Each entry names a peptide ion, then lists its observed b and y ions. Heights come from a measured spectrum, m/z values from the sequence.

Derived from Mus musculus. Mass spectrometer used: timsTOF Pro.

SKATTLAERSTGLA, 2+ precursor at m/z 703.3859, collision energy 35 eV
804.421 [100] (y8)
917.505 [41] (y9)
1018.553 [39] (y10)
388.219 [36] (b4)
602.351 [26] (b6)
489.267 [21] (b5)
604.341 [20] (y6)
733.384 [19] (y7)
448.240 [14] (y5)
673.388 [14] (b7)
958.532 [11] (b9)
802.430 [6] (b8)
1045.564 [3] (b10)
361.208 [2] (y4)

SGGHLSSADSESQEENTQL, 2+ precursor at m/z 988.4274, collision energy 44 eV
361.208 [100] (y3)
948.427 [77] (y8)
539.257 [74] (b6)
812.353 [74] (b9)
475.251 [72] (y4)
861.395 [55] (y7)
899.385 [49] (b10)
604.294 [42] (y5)
1028.428 [28] (b11)
452.225 [20] (b5)

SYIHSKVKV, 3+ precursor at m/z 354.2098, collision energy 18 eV
487.295 [100] (y8²⁺)
405.763 [85] (y7²⁺)
560.377 [77] (y5)
349.221 [54] (y6²⁺)
501.246 [29] (b4)
697.436 [27] (y6)
345.250 [26] (y3)
473.345 [22] (y4)
472.272 [18] (b8²⁺)
588.278 [14] (b5)
810.520 [14] (y7)
815.441 [6] (b7)

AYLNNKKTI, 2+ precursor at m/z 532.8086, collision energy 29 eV
830.509 [100] (y7)
603.382 [88] (y5)
361.245 [85] (y3)
717.425 [73] (y6)
348.192 [71] (b3)
576.278 [58] (b5)
489.340 [56] (y4)
832.468 [52] (b7)
704.373 [42] (b6)
462.235 [40] (b4)
933.515 [38] (b8)
993.573 [27] (y8)

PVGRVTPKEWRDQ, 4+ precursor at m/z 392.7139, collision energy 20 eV
604.284 [100] (y4)
305.687 [78] (b6²⁺)
733.326 [76] (y5)
686.360 [70] (y11²⁺)
610.367 [59] (b6)
530.265 [56] (y8²⁺)
418.204 [53] (y3)
479.741 [50] (y7²⁺)
579.799 [48] (y9²⁺)
958.474 [48] (y7)
418.261 [46] (b8²⁺)
861.421 [40] (y6)

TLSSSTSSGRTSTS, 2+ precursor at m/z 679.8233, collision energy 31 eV
782.364 [100] (y8)
1065.517 [89] (b11)
695.332 [61] (y7)
1057.476 [59] (y11)
970.444 [56] (y10)
883.412 [51] (y9)
395.177 [45] (y4)
608.300 [41] (y6)
664.315 [41] (b7)

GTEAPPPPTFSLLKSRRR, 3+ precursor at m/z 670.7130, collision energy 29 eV
777.965 [100] (y13²⁺)
826.491 [97] (y14²⁺)
729.439 [61] (y12²⁺)
926.531 [54] (y16²⁺)
862.010 [51] (y15²⁺)
359.156 [42] (b4)
553.262 [40] (b6)
456.209 [38] (b5)
680.912 [28] (y11²⁺)

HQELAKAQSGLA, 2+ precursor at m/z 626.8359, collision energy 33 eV
579.289 [100] (b5)
508.251 [80] (b4)
475.251 [77] (y5)
778.421 [69] (b7)
745.420 [69] (y8)
395.167 [64] (b3)
674.383 [63] (y7)
906.479 [63] (b8)
347.193 [59] (y4)
858.504 [50] (y9)
987.547 [40] (y10)
546.288 [37] (y6)
707.383 [36] (b6)
993.511 [7] (b9)

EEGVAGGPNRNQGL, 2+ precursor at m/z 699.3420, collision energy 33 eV
316.114 [100] (b3)
983.502 [75] (y10)
912.465 [75] (y9)
431.225 [66] (y4)
486.219 [62] (b5)
543.241 [54] (b6)
697.315 [54] (b8)
967.459 [50] (b10)
811.358 [44] (b9)
415.182 [40] (b4)
855.443 [40] (y8)
317.182 [38] (y3)
600.262 [30] (b7)
587.326 [27] (y5)
1081.502 [24] (b11)
1082.570 [23] (y11)
701.369 [22] (y6)
798.422 [15] (y7)